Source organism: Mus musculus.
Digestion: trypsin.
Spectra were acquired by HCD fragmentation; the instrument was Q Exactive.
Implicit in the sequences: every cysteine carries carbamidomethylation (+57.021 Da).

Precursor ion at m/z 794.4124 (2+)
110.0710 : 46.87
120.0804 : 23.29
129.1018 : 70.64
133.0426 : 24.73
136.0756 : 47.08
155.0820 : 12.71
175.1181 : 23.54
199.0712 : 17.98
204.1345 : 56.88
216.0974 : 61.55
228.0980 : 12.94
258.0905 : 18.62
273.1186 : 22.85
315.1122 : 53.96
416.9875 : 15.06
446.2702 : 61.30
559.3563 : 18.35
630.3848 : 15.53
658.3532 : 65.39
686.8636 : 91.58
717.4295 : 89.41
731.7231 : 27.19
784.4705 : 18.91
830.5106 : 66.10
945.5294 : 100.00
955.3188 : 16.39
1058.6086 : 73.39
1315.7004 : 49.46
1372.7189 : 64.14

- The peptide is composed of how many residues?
  Peptide length = 14 residues.

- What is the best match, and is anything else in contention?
  SQGPCLDISALK(gg)GK, probability 99%

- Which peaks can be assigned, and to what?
  y1-H2O 129.1018, imm. C(cam) 133.0426, int GP 155.0820, b2-NH3 199.0712, y2 204.1345, b2 216.0974, int PC 258.0905, b3 273.1186, int GPC 315.1122, y3 446.2702, y4 559.3563, y5 630.3848, y11(2+) 658.3532, y12(2+) 686.8636, y6 717.4295, y7 830.5106, y8 945.5294, y9 1058.6086, y11 1315.7004, y12 1372.7189

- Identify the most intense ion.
  You are looking at y8 at m/z 945.5294, which corresponds to the last 8 residues (DISALKGK), charge 1+.

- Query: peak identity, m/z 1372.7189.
  For m/z 1372.7189, the assignment is y12: the last 12 residues (GPCLDISALKGK), charge 1+.

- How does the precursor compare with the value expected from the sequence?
  The m/z calculates to 794.4116, so the error is +1.0 ppm.

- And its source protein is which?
  Formin-like protein 1 (Fmnl1, Q9JL26), residues 680 to 693.